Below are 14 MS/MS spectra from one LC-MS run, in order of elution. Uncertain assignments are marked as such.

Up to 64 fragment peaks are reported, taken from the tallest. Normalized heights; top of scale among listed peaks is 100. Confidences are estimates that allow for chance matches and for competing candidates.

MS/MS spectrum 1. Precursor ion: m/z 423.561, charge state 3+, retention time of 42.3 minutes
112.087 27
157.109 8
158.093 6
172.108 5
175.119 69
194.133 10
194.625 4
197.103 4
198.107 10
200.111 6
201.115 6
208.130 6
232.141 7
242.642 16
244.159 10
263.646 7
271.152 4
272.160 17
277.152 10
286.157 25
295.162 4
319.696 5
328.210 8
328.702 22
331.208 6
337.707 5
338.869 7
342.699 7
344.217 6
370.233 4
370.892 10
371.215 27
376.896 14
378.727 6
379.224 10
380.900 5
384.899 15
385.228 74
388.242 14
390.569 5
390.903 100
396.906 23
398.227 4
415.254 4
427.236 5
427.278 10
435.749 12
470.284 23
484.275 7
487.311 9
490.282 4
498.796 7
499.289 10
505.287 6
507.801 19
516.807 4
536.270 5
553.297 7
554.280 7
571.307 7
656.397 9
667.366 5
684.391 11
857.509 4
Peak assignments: y1 +R 175.119; y3 +GR 388.242; y3++ 194.625; y4 +V 487.311; y4++ 244.159; y6++ +SL 344.217; b2 +[iTRAQ4plex]-RN 415.254; b2++ 208.130; y1-H2O 157.109; y1-NH3 158.093; y3-H2O 370.233; y3-NH3 371.215; y4-NH3 470.284; y7-H3PO4++ 378.727; y8-H3PO4++ 435.749; b2-NH3 398.227; b3-H3PO4 484.275; b3-H3PO4++ 242.642; b4-H3PO4 571.307; b4-H3PO4++ 286.157; b5-H3PO4 684.391; b5-H3PO4++ 342.699; b8-H3PO4++ 498.796; p-H3PO4+++ 390.903; immonium R-NH3 112.087
First choice: [iTRAQ4plex]-RNS[Phospho]SLVGRR
Match confidence: 0.95
Alternative assignments: none found
Mods: an iTRAQ 4-plex tag on the N-terminus and phosphorylation on S3
Formula: C45[13C]3H90N20[15N]O17P
Cleavages seen: 5 of 8

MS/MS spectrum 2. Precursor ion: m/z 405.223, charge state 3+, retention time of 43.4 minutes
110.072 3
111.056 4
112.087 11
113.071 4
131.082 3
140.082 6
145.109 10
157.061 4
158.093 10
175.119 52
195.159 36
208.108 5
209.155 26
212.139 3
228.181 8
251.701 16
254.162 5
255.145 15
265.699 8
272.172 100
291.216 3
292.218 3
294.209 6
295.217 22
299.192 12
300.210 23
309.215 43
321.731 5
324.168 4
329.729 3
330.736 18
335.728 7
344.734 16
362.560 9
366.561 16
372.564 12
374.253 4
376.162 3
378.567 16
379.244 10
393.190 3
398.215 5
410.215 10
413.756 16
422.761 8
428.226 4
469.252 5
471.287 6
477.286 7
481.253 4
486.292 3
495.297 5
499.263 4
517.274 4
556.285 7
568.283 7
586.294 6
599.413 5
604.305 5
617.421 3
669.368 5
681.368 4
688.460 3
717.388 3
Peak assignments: y1 +R 175.119; y2 +P 272.172; b1++ +[iTRAQ4plex]-K[iTRAQ4plex] 209.155; b2++ +L 265.699; b3 +S 617.421; b3++ 309.215; b4 +A 688.460; b4++ 344.734; y1-NH3 158.093; y2-H2O 254.162; y2-NH3 255.145; y4-H3PO4 428.226; y5-H3PO4 499.263; y6-H3PO4 586.294; b3-H2O 599.413; b3-H2O++ 300.210; b4-H2O++ 335.728; b5-H2O++ 379.244; b6-H3PO4++ 422.761; b7-H3PO4++ 471.287; p-H3PO4+++ 372.564; immonium R-NH3 112.087; tag ion 145.109
First choice: [iTRAQ4plex]-K[iTRAQ4plex]LSASS[Phospho]PR
Match confidence: 0.98
Alternative assignments: none found
Mods: an iTRAQ 4-plex tag on the N-terminus, an iTRAQ 4-plex tag on K1 and phosphorylation on S6
Formula: C43[13C]6H89N14[15N]2O17P
Cleavages seen: 6 of 7

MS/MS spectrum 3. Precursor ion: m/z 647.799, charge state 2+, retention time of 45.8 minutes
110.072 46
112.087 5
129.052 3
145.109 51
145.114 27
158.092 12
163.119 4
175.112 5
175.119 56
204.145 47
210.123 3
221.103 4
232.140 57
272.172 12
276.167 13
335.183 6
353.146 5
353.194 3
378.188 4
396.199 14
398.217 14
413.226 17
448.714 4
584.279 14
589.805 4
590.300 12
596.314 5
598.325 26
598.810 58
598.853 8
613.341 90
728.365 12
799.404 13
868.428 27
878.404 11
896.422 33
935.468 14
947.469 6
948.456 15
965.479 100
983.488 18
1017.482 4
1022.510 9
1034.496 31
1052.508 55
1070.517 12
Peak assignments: y1 +R 175.119; y2 +T 276.167; y3 +H 413.226; y5 +SI 613.341; y6 +D 728.365; y7 +A 799.404; b1 +[iTRAQ4plex]-S 232.140; y1-NH3 158.092; y3-NH3 396.199; y5-NH3 596.314; y8-H3PO4 868.428; y9-H3PO4 965.479; b3-H3PO4 398.217; b5-H3PO4 584.279; b9-H3PO4 1022.510; a1 204.145; p-H3PO4++ 598.810; immonium H 110.072; immonium R-NH3 112.087; tag ion 145.109
First choice: [iTRAQ4plex]-SPS[Phospho]ADSIHTR
Match confidence: 0.98
Alternative assignments: none found
Mods: an iTRAQ 4-plex tag on the N-terminus and phosphorylation on S3
Formula: C47[13C]3H84N16[15N]O21P
Cleavages seen: 7 of 9

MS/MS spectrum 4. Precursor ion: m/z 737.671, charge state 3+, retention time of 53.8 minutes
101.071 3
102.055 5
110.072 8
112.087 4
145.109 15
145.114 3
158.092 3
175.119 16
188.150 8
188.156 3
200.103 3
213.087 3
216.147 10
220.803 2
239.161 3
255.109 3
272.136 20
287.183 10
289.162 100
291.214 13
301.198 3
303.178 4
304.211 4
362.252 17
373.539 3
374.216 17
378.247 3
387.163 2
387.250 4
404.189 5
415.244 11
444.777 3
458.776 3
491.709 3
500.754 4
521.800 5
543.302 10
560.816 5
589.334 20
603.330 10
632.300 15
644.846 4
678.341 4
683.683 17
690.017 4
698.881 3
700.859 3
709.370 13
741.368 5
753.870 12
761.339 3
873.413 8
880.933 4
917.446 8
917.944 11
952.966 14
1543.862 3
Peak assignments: y1 +R 175.119; y2 +N 289.162; y3 +D 404.189; y5 +VE 632.300; y6 +E 761.339; b1 +[iTRAQ4plex]-A 216.147; b2 +A 287.183; b3 +Q 415.244; b4 +Q 543.302; b6++ +TK[iTRAQ4plex] 458.776; y1-NH3 158.092; y2-NH3 272.136; y3-NH3 387.163; b8-H3PO4++ 521.800; b9-H3PO4++ 603.330; b11-H3PO4++ 741.368; a1 188.150; a3 387.250; int. AQ 200.103; immonium Q 101.071; immonium E 102.055; immonium R-NH3 112.087; tag ion 145.109
First choice: [iTRAQ4plex]-AAQQTK[iTRAQ4plex]GS[Phospho]YM[Oxidation]EVEDNR
Match confidence: 0.95
Alternative assignments: none found
Mods: an iTRAQ 4-plex tag on the N-terminus, an iTRAQ 4-plex tag on K6, phosphorylation on S8 and oxidation on M10
Formula: C82[13C]6H144N25[15N]2O35PS
Cleavages seen: 10 of 15

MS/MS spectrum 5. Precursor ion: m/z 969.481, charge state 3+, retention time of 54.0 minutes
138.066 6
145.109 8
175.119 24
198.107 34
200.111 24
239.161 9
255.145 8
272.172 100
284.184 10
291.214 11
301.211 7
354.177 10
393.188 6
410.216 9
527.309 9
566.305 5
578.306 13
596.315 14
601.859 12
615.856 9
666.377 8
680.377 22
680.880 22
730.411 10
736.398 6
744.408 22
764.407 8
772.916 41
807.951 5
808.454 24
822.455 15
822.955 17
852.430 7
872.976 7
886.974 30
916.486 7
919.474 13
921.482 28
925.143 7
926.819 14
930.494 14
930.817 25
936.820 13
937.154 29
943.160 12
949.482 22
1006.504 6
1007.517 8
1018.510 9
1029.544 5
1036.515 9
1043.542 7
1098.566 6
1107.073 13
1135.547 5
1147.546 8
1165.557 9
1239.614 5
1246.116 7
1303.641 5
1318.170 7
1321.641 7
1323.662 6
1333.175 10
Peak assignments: y1 +R 175.119; y2 +P 272.172; b1 +[iTRAQ4plex]-R 301.211; b3 +PE 527.309; b9++ 615.856; b10++ +E 680.377; b11++ +Q 744.408; b12++ +G 772.916; b13++ +V 822.455; b14++ +E 886.974; b15++ +S 930.494; b17++ +PG 1007.517; b19++ +AQ 1107.073; y2-NH3 255.145; y6-H3PO4 596.315; y9-H3PO4 852.430; y10-H3PO4 949.482; y11-H3PO4 1036.515; y12-H3PO4 1165.557; y14-H3PO4 1321.641; b12-NH3++ 764.407; b15-H2O++ 921.482; b19-NH3++ 1098.566; p-H3PO4+++ 936.820; int. PGAQ 354.177; tag ion 145.109; b10++ 13C 680.880; b13++ 13C 822.955; p-H3PO4+++ 13C 937.154
First choice: [iTRAQ4plex]-RPEATTASK[iTRAQ4plex]EQGVESPGAQPASS[Phospho]PR
Match confidence: 0.95
Alternative assignments: none found
Mods: an iTRAQ 4-plex tag on the N-terminus, an iTRAQ 4-plex tag on K9 and phosphorylation on S23
Formula: C112[13C]6H197N36[15N]2O45P
Cleavages seen: 13 of 24

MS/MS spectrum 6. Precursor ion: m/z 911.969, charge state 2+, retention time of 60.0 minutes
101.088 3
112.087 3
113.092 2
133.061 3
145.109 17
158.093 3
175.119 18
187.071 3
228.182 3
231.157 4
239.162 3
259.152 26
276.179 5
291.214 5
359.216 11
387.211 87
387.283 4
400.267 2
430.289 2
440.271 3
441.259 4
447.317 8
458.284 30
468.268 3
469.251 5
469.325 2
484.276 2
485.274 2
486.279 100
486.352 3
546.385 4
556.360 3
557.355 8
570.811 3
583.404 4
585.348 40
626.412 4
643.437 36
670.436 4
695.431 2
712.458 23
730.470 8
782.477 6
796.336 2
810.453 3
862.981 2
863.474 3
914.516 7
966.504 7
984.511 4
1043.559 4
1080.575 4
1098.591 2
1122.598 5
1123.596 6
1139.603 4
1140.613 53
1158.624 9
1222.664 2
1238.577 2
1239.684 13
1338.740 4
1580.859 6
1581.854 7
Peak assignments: y1 +R 175.119; y2 +K[iTRAQ4plex] 447.317; y3 +V 546.385; y4 +P 643.437; y5 +S 730.470; b1 +[iTRAQ4plex]-N 259.152; b2 +Q 387.211; b3 +V 486.279; b4 +V 585.348; y1-NH3 158.093; y2-NH3 430.289; y4-NH3 626.412; y5-H2O 712.458; y7-H3PO4 914.516; y8-H3PO4 1043.559; y9-H3PO4 1140.613; y9-H3PO4++ 570.811; y10-H3PO4 1239.684; y11-H3PO4 1338.740; b3-H2O 468.268; b3-NH3 469.251; a1 231.157; a2 359.216; a3 458.284; a4 557.355; p-H3PO4++ 862.981; int. PVK[iTRAQ4plex] 469.325; int. SPVK[iTRAQ4plex] 556.360; immonium R-NH3 112.087; tag ion 145.109
First choice: [iTRAQ4plex]-NQVVPES[Phospho]DSPVK[iTRAQ4plex]R
Match confidence: 0.50
Alternative assignments: [iTRAQ4plex]-NQVVPESDS[Phospho]PVK[iTRAQ4plex]R (confidence 0.50)

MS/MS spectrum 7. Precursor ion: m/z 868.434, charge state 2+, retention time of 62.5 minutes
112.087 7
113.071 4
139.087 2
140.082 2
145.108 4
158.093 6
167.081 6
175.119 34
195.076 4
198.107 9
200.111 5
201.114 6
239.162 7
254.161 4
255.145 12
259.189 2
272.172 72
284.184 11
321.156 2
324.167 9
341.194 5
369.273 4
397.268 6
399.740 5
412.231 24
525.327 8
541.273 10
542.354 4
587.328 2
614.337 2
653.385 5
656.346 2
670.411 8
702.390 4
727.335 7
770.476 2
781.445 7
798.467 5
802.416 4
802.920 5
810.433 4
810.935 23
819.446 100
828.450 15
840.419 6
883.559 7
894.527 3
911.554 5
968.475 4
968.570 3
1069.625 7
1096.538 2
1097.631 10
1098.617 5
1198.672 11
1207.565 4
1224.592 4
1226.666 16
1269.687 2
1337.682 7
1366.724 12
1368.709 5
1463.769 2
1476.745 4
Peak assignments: y1 +R 175.119; y2 +P 272.172; b3 +[iTRAQ4plex]-RIQ 542.354; b4 +Q 670.411; b5 +Q 798.467; b6 +L 911.554; b7 +G 968.570; b8 +E 1097.631; b9 +E 1226.666; y1-NH3 158.093; y2-H2O 254.161; y2-NH3 255.145; y3-H3PO4 341.194; y4-H3PO4 412.231; y5-H3PO4 541.273; y7-H3PO4 727.335; y8-H3PO4 840.419; y9-H3PO4 968.475; y10-H3PO4 1096.538; y11-H3PO4 1224.592; y12-H3PO4 1337.682; b2-NH3 397.268; b3-NH3 525.327; b4-NH3 653.385; b5-NH3 781.445; b6-NH3 894.527; b11-H3PO4 1366.724; b12-H3PO4 1463.769; a5 770.476; a6 883.559; a8 1069.625; a9 1198.672; p-H3PO4++ 819.446; immonium R-NH3 112.087; tag ion 145.108
First choice: [iTRAQ4plex]-RIQQQLGEEAS[Phospho]PR
Match confidence: 0.99
Alternative assignments: none found
Mods: an iTRAQ 4-plex tag on the N-terminus and phosphorylation on S11
Formula: C66[13C]3H119N23[15N]O26P
Cleavages seen: 9 of 12

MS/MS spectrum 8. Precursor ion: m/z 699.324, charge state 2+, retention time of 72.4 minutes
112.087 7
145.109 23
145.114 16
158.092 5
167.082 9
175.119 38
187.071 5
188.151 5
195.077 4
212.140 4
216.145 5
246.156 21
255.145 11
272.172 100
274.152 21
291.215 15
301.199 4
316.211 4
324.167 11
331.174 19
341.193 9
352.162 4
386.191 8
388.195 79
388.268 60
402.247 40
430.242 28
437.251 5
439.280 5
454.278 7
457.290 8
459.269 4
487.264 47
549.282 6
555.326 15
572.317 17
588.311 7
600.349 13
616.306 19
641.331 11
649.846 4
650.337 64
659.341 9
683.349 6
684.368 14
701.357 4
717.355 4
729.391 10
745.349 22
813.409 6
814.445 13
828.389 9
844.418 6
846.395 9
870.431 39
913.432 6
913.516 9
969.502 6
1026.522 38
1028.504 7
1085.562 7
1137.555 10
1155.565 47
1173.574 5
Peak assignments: y1 +R 175.119; y2 +P 272.172; b1 +[iTRAQ4plex]-E 274.152; b2 +G 331.174; b3 +V 430.242; b4 +G 487.264; b5 +E 616.306; b6 +E 745.349; b7 +T 846.395; y1-NH3 158.092; y2-NH3 255.145; y3-H3PO4 341.193; y4-H3PO4 454.278; y5-H3PO4 555.326; y6-H3PO4 684.368; y7-H3PO4 813.409; y8-H3PO4 870.431; y9-H3PO4 969.502; y10-H3PO4 1026.522; b7-H2O 828.389; b9-H3PO4 1028.504; a1 246.156; a3 402.247; a4 459.269; a5 588.311; a6 717.355; p-H3PO4++ 650.337; int. GE 187.071; immonium R-NH3 112.087; tag ion 145.109
First choice: [iTRAQ4plex]-EGVGEETLS[Phospho]PR
Match confidence: 0.99
Alternative assignments: none found
Mods: an iTRAQ 4-plex tag on the N-terminus and phosphorylation on S9
Formula: C52[13C]3H93N15[15N]O24P
Cleavages seen: 9 of 10

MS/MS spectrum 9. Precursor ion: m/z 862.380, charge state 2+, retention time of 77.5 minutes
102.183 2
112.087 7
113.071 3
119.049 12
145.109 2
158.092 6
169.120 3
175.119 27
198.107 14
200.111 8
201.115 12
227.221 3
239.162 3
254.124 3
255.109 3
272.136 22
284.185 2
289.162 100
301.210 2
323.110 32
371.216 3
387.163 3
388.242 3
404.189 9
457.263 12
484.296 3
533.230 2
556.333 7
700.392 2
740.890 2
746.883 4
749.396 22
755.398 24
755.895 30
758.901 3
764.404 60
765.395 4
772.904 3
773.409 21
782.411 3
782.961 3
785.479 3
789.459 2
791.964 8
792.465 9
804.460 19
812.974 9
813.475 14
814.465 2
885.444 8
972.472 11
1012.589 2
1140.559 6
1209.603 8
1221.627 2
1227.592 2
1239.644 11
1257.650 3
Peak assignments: y1 +R 175.119; y2 +N 289.162; y3 +D 404.189; y4 +E 533.230; b1 +[iTRAQ4plex]-R 301.210; b2 +S 388.242; y1-NH3 158.092; y2-NH3 272.136; y3-NH3 387.163; y8-H3PO4 885.444; y9-H3PO4 972.472; b2-NH3 371.216; b3-H3PO4 457.263; b4-H3PO4 556.333; b6-H3PO4 700.392; b7-H3PO4 813.475; immonium R-NH3 112.087; tag ion 145.109
First choice: [iTRAQ4plex]-RSS[Phospho]VSGIS[Phospho]LEDNR
Match confidence: 0.95
Alternative assignments: none found
Mods: an iTRAQ 4-plex tag on the N-terminus, phosphorylation on S3 and phosphorylation on S8
Formula: C60[13C]3H112N21[15N]O30P2
Cleavages seen: 6 of 12

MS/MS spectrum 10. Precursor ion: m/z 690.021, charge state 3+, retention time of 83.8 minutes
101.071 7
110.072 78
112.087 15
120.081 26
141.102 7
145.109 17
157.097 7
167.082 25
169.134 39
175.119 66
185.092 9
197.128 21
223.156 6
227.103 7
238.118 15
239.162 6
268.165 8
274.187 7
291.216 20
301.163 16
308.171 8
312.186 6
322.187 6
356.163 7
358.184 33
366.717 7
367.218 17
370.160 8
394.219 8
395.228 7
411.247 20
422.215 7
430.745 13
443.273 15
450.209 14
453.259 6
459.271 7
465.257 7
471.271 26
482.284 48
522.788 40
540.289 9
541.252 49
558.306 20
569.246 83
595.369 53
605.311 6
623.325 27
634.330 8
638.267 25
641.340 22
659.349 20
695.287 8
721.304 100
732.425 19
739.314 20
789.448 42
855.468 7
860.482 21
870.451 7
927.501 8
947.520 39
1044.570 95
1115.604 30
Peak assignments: y1 +R 175.119; y2 +V 274.187; y3 +H 411.247; y4 +A 482.284; y5 +L 595.369; y6 +H 732.425; y6++ 366.717; y7 +G 789.448; y7++ 395.228; y8 +A 860.482; y8++ 430.745; y9 +S 947.520; y10 +P 1044.570; y10++ 522.788; y11 +A 1115.604; y11++ 558.306; b4 569.246; y3-NH3 394.219; y4-NH3 465.257; b2-H3PO4 301.163; b3-H3PO4 358.184; b4-H3PO4 471.271; b5-H2O 638.267; b6-H3PO4 659.349; b6-H2O 739.314; b8-H3PO4 855.468; a4 541.252; int. PS-CO 157.097; int. PS-H2O 167.082; int. PV-CO 169.134; int. PS 185.092; int. PV 197.128; int. PVA 268.165; int. GHL 308.171; int. HLA 322.187; int. PSAGH 450.209; immonium H 110.072; immonium R-NH3 112.087; tag ion 145.109
First choice: [iTRAQ4plex]-SS[Phospho]GLSTPVAPSAGHLAHVR
Match confidence: 0.70
Alternative assignments: [iTRAQ4plex]-S[Phospho]SGLSTPVAPSAGHLAHVR (confidence 0.30)

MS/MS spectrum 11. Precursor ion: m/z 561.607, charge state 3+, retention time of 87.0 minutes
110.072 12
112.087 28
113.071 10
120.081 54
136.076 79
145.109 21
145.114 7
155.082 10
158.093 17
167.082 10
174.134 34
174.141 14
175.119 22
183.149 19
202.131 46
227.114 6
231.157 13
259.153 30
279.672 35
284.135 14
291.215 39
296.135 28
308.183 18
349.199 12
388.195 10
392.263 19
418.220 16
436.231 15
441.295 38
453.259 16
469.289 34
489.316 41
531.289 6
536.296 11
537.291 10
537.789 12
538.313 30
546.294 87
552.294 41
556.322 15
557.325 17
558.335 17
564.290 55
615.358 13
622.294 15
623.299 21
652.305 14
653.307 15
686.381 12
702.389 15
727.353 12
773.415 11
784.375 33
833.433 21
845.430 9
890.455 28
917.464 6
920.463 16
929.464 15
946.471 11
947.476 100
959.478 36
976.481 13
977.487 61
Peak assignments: y1 +K[iTRAQ4plex] 291.215; y2 +T 392.263; y3 +P 489.316; b1 +[iTRAQ4plex]-G 202.131; b2 +F 349.199; b3 +S 436.231; b4 +Q 564.290; b5 +Y 727.353; b6 +G 784.375; y4-H3PO4 558.335; y4-H3PO4++ 279.672; y5-H3PO4 615.358; y5-H3PO4++ 308.183; y6-H3PO4 702.389; b3-H2O 418.220; a1 174.134; a4 536.296; immonium F 120.081; immonium Y 136.076; tag ion 145.109
First choice: [iTRAQ4plex]-GFSQYGVSGS[Phospho]PTK[iTRAQ4plex]
Match confidence: 0.98
Alternative assignments: none found
Mods: an iTRAQ 4-plex tag on the N-terminus, phosphorylation on S10 and an iTRAQ 4-plex tag on K13
Formula: C66[13C]6H112N17[15N]2O25P
Cleavages seen: 9 of 12

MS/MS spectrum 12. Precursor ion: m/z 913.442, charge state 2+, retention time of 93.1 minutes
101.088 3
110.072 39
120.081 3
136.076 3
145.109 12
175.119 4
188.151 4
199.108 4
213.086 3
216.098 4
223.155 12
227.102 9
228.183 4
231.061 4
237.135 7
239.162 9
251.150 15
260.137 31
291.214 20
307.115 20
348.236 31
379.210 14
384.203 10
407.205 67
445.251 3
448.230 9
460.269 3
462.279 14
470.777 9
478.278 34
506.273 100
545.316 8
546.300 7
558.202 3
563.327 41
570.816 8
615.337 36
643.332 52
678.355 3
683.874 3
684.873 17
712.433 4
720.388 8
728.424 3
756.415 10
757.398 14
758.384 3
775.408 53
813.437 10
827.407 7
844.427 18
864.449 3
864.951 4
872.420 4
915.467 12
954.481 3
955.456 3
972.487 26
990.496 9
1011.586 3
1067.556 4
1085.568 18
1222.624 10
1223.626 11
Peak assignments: y1 +K[iTRAQ4plex] 291.214; y2 +G 348.236; y3 +N 462.279; y4 +T 563.327; y5 +D 678.355; y6 +P 775.408; b1 +[iTRAQ4plex]-D 260.137; b2 +F 407.205; b3 +V 506.273; b4 +H 643.332; b5 +L 756.415; b6 +G 813.437; y3-NH3 445.251; y4-H2O 545.316; y4-NH3 546.300; y6-H2O 757.398; y6-NH3 758.384; y7-H3PO4 844.427; y8-H3PO4 915.467; y9-H3PO4 972.487; y10-H3PO4 1085.568; y11-H3PO4 1222.624; a2 379.210; a3 478.278; a4 615.337; a5 728.424; p-H3PO4++ 864.449; int. PD 213.086; int. TN 216.098; int. HL-CO 223.155; int. VH 237.135; int. HL 251.150; int. FVH 384.203; immonium H 110.072; immonium F 120.081; tag ion 145.109; p-H3PO4++ 13C 864.951; y11-H3PO4 13C 1223.626
First choice: [iTRAQ4plex]-DFVHLGAS[Phospho]PDTNGK[iTRAQ4plex]
Match confidence: 0.99
Alternative assignments: none found
Mods: an iTRAQ 4-plex tag on the N-terminus, phosphorylation on S8 and an iTRAQ 4-plex tag on K14
Formula: C71[13C]6H121N20[15N]2O27P
Cleavages seen: 12 of 13

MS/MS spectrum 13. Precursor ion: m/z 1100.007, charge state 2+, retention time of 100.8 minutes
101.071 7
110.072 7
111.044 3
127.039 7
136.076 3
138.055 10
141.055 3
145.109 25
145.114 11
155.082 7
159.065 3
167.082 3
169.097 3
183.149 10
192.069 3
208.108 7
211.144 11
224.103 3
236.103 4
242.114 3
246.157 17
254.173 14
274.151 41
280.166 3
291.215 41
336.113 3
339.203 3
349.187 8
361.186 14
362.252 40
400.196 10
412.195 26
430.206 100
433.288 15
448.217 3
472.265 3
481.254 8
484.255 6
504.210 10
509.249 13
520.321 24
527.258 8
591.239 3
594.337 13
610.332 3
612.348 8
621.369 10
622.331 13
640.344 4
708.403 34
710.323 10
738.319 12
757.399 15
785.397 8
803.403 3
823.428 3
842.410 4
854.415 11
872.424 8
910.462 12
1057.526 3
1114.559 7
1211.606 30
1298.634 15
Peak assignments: y1 +K[iTRAQ4plex] 291.215; y2 +A 362.252; y3 +A 433.288; y4 +S 520.321; y5 +T 621.369; y6 +S 708.403; y7 +D 823.428; y8 +S 910.462; y9 +F 1057.526; y10 +G 1114.559; y11 +P 1211.606; y12 +S 1298.634; b1 +[iTRAQ4plex]-E 274.151; b2 +S 361.186; b5 +S[Phospho]PL 738.319; b3-H3PO4 430.206; b4-H3PO4 527.258; b5-H3PO4 640.344; b6-H3PO4 803.403; a1 246.157; a5 710.323; int. PG 155.082; int. PL-CO 183.149; int. PL 211.144; int. SPG-H2O 224.103; int. SPG 242.114; int. PGFSD 504.210; int. PGFSDS 591.239; immonium Y 136.076; tag ion 145.109
First choice: [iTRAQ4plex]-ESS[Phospho]PLYSPGFSDSTSAAK[iTRAQ4plex]
Match confidence: 0.99
Alternative assignments: none found
Mods: an iTRAQ 4-plex tag on the N-terminus, phosphorylation on S3 and an iTRAQ 4-plex tag on K18
Formula: C87[13C]6H144N21[15N]2O36P
Cleavages seen: 15 of 17

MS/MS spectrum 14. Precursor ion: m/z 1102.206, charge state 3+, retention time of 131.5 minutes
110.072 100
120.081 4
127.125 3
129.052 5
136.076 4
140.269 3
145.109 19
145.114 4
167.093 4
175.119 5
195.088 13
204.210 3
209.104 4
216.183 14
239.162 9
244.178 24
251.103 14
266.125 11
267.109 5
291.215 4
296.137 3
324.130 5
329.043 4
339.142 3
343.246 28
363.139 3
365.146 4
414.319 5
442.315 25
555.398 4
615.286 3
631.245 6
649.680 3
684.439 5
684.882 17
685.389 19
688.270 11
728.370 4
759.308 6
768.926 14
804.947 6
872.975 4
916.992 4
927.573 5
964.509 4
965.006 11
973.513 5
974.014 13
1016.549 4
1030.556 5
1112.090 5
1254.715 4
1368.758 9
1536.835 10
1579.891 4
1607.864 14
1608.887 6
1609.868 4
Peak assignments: b1 +[iTRAQ4plex]-V 244.178; b2 +V 343.246; b3 +V 442.315; b4 +L 555.398; b5 +E 684.439; b7 +SR 927.573; b10 +PTE 1254.715; b11 +N 1368.758; b11++ 684.882; b13 +PA 1536.835; b13++ 768.926; b15++ +AH 872.975; b17++ +SN 973.513; y2-H3PO4 251.103; y3-H3PO4 365.146; y5-H3PO4 631.245; y6-H3PO4 688.270; y7-H3PO4 759.308; b17-H2O++ 964.509; b17-NH3++ 965.006; a1 216.183; a3 414.319; int. GH-CO 167.093; int. GH 195.088; int. AH 209.104; int. AGH 266.125; int. HE 267.109; int. AHS 296.137; int. GHE 324.130; int. HSN 339.142; immonium H 110.072; immonium Y 136.076; tag ion 145.109; b11++ 13C 685.389
First choice: [iTRAQ4plex]-VVVLESRPTENPAAHSNLYILAGHENS[Phospho]Y
Match confidence: 0.99
Alternative assignments: none found
Mods: an iTRAQ 4-plex tag on the N-terminus and phosphorylation on S27
Formula: C140[13C]3H223N39[15N]O48P
Cleavages seen: 11 of 27

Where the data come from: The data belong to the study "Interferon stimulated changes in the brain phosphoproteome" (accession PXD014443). Derived from Mus musculus. Urea/thiourea lysis, reduction/alkylation, trypsin digestion, 4-plex iTRAQ labelling, phosphopeptide enrichment into single, multi and non-phosphorylated pools, offline HILIC fractionation (10 fractions), DDA on Q Exactive Plus. Conditions of this sample: material: primary astrocytes; extract: singly phosphorylated peptides; fraction: 2. Proteins were cut into peptides with trypsin.